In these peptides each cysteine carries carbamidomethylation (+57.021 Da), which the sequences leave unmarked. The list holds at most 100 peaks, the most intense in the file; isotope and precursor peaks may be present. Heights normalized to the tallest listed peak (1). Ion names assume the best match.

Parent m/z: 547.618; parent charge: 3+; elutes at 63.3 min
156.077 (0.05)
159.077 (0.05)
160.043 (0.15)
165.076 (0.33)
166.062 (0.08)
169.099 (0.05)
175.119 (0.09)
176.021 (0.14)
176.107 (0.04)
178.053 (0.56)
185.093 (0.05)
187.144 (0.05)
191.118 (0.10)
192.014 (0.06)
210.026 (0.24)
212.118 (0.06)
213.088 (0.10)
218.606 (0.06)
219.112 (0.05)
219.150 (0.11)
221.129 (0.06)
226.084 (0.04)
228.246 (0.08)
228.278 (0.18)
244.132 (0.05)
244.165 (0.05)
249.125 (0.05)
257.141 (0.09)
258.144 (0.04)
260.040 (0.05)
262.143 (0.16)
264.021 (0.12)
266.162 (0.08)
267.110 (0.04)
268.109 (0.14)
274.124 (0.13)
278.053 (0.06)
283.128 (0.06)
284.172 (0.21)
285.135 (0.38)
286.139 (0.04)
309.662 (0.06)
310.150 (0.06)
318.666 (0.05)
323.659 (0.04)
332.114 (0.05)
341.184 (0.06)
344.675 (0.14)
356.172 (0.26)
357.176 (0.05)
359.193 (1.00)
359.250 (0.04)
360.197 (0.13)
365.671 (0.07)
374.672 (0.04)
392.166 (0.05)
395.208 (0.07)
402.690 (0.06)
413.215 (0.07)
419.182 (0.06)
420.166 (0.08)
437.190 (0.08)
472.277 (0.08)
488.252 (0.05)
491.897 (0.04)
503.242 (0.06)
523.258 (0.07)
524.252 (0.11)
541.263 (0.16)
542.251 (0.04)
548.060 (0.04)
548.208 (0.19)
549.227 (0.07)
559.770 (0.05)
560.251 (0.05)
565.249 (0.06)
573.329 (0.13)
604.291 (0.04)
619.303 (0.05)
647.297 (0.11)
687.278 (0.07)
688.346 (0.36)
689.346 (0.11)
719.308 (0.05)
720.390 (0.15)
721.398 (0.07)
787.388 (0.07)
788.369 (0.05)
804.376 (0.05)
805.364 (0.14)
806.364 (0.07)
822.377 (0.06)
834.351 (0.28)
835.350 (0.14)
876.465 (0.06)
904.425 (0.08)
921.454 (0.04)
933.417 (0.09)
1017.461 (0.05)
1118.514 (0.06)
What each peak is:
| m/z | ion |
|---|---|
| 359.193 | y3 |
| 262.143 | y2 |
| 720.390 | y6 |
| 805.364 | b8-17 |
| 360.197 | y3 isotope |
| 573.329 | y5 |
| 274.124 | b5-18(2+) |
| 647.297 | b6-17 |
| 904.425 | b9-17 |
| 437.190 | b4 |
| 472.277 | y4 |
| 420.166 | b4-17 |
| 721.398 | y6 isotope |
| 806.364 | b8-17 isotope |
| 402.690 | b8-18(2+) |
| 565.249 | b5 |
| 283.128 | b5(2+) |
| 419.182 | b4-18 |
| 341.184 | y3-18 |
| 804.376 | b8-18 |
| 244.132 | y2-18 |
| 226.084 | b2-17 |
| 374.672 | b7-17(2+) |
| 323.659 | b6-18(2+) |
| 258.144 | internal VTG |
| 921.454 | b9 |
Proposed sequence: QNGHQVTGVFTIPDK
P(correct): 99%
Close rivals: none found
Mods: none; Chemical formula: C72H113N21O23; Matched intensity: 29%; Bond coverage: 7 of 14; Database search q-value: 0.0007; Observed mass: 1639.832 Da; Stretches of unproven order: Q1-H4, V6-V9, D14-K15

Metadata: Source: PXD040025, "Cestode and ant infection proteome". The sample was prepared from Temnothorax nylanderi. Digestion: trypsin. Fragmentation: HCD; instrument: Q Exactive HF.